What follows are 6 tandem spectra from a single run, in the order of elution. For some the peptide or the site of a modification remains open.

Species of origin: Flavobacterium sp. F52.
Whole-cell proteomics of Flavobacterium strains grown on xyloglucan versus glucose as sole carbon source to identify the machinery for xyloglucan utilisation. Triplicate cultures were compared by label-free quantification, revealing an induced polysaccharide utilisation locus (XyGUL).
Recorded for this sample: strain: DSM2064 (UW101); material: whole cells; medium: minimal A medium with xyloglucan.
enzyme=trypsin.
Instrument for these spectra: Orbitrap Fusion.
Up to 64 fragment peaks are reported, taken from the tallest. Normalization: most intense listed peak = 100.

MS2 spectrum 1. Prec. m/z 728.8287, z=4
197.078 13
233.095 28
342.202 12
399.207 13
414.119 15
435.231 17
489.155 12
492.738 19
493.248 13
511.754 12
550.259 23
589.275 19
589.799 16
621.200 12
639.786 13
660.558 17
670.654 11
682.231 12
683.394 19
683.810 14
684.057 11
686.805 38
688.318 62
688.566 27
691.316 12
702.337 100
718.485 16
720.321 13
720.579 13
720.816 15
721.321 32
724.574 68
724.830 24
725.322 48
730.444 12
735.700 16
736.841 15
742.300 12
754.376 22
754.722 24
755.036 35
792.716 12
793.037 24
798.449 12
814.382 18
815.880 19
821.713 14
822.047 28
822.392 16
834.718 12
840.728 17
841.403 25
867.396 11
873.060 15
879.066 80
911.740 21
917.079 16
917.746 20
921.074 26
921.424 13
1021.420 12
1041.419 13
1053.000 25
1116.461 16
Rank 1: unidentified

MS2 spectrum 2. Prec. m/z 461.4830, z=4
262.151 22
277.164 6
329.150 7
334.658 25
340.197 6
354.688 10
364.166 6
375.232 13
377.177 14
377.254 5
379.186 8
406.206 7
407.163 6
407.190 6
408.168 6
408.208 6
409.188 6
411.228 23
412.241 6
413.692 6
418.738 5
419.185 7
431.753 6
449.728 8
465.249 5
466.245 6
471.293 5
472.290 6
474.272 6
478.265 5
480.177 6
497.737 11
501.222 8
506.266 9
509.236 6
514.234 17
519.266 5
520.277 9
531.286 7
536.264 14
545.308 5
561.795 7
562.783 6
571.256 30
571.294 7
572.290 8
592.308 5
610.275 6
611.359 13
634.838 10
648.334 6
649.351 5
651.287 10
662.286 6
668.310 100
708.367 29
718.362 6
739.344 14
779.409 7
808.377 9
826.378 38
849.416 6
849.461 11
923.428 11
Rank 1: no confident match

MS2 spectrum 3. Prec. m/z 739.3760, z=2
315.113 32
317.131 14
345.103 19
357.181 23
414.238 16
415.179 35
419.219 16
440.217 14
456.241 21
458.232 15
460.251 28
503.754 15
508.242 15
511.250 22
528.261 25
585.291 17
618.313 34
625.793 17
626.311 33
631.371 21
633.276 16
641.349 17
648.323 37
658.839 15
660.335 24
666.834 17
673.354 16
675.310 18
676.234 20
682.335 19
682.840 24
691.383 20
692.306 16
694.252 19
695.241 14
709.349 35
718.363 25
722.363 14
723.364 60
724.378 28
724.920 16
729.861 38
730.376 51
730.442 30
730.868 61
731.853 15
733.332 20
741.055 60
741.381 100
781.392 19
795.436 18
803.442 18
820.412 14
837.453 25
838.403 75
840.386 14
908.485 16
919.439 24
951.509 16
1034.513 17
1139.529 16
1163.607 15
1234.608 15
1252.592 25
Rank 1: no peptide assigned

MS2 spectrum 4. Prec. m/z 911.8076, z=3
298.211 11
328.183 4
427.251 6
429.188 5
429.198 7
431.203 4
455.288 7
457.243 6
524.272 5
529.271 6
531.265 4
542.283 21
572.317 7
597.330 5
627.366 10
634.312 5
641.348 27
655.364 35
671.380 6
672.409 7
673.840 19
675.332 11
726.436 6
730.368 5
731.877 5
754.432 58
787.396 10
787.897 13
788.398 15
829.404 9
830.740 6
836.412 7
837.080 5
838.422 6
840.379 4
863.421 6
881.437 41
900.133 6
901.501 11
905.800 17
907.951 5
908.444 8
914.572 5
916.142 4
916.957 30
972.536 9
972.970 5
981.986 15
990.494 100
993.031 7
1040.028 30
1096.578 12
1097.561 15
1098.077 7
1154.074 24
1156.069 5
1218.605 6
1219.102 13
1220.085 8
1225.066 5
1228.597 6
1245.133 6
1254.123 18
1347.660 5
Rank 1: no confident match
Seems to contain ions of: LIAEDLVFASTNLPTEAYNVKPNGR/3 at m/z 911.48, with 298.211 b3 | 542.283 b5 | 655.364 b6 | 754.432 b7 | 901.501 b8 | 972.536 b9

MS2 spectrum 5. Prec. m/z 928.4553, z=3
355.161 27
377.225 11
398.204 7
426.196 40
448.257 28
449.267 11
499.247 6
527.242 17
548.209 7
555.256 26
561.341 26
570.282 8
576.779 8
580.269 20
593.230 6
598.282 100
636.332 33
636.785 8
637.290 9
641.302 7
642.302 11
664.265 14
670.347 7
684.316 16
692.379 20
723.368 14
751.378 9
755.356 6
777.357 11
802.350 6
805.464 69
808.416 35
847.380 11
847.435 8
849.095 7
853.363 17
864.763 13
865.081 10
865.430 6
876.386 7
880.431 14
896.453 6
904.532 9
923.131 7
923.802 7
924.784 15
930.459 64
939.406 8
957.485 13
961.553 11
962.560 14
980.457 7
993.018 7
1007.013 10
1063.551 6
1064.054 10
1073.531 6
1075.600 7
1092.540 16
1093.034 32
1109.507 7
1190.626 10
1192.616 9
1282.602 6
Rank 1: none found
Seems to contain ions of: TAPQEAPISEQEYFDNGVLMIAMVK/3 at m/z 927.79, with 377.225 y3 | 398.204 b4 | 448.257 y4 | 527.242 b5 | 561.341 y5 | 598.282 b6 | 692.379 y6 | 805.464 y7 | 808.416 b8 | 904.532 y8 | 961.553 y9 | 1075.600 y10 | 1190.626 y11

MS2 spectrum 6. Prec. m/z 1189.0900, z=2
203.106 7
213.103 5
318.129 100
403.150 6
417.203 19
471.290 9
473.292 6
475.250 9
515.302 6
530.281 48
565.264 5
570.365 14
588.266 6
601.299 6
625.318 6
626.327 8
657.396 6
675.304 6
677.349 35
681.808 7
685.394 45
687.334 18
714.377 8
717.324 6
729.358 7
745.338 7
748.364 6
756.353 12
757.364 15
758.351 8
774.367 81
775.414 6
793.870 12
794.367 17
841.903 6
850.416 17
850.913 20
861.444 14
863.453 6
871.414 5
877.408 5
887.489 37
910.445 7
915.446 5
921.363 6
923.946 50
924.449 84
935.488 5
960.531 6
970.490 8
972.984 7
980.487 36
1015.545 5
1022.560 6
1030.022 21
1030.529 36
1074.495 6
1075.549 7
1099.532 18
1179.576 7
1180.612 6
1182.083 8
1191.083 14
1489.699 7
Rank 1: unassigned